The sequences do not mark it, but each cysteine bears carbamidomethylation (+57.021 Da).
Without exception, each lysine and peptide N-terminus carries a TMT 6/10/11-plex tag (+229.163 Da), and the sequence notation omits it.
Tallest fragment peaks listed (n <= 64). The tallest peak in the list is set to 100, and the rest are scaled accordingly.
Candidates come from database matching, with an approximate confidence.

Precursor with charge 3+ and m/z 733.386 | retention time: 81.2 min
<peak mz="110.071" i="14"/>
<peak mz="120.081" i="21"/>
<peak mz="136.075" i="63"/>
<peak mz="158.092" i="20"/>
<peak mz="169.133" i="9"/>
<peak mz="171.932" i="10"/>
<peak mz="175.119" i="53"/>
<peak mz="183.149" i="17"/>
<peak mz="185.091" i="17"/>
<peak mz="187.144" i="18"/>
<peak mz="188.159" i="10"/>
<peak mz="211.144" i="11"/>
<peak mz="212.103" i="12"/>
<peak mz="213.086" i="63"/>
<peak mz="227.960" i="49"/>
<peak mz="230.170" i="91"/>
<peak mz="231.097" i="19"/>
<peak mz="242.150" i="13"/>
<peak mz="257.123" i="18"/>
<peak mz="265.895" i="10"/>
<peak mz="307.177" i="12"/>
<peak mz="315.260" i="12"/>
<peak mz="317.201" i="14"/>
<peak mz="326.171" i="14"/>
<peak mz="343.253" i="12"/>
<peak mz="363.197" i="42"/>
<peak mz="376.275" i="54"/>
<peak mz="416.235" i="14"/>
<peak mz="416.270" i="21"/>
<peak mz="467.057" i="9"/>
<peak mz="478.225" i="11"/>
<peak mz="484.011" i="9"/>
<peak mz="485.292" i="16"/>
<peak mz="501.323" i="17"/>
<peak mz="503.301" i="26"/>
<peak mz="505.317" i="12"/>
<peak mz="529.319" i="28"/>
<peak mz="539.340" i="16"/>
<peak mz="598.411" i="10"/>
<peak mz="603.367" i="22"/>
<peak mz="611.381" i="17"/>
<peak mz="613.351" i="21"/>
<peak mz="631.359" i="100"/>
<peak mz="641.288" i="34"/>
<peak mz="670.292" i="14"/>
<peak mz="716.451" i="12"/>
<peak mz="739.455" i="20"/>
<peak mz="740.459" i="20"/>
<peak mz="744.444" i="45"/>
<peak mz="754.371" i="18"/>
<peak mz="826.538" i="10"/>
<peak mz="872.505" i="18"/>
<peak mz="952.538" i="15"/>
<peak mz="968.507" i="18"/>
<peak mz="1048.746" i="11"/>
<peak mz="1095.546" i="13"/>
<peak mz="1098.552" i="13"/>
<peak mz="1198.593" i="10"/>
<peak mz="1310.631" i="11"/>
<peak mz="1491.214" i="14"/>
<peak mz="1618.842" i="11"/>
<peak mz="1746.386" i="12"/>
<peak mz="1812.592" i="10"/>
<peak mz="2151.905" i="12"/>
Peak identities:
y_1 +R: 175.119
y_3 +ST: 363.197
y_4 +D: 478.225
y_5 +Y: 641.288
y_6 +I: 754.371
y_8 +TL: 968.507
y_10 +TE: 1198.593
b_1 +S: 317.201
b_2 +V: 416.270
b_3 +S: 503.301
b_4 +Q: 631.359
b_5 +L: 744.444
b_6 +Q: 872.505
y_1-NH3: 158.092
b_3-H2O: 485.292
b_4-H2O: 613.351
a_4: 603.367
a_5: 716.451
Imm-Y: 136.075
intact tag: 230.170
Interpretation: SVSQLQQTETLIYDSTR, 0.99
Modified residues: only the fixed ones; Calculated mass: 2197.1429 Da; Intensity explained: 47%; Measured neutral mass: 2197.136 Da; Stretches of unproven order: T8-E9, T10-L11, S15-T16

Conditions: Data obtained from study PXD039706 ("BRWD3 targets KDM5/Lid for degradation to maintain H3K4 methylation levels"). The sample was prepared from Drosophila melanogaster. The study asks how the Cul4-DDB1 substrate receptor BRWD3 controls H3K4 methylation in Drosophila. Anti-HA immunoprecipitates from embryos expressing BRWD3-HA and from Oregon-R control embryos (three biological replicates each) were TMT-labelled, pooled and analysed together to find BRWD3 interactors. Enzymatic digestion was performed using trypsin. MS2 spectra: HCD, acquired on Orbitrap Fusion.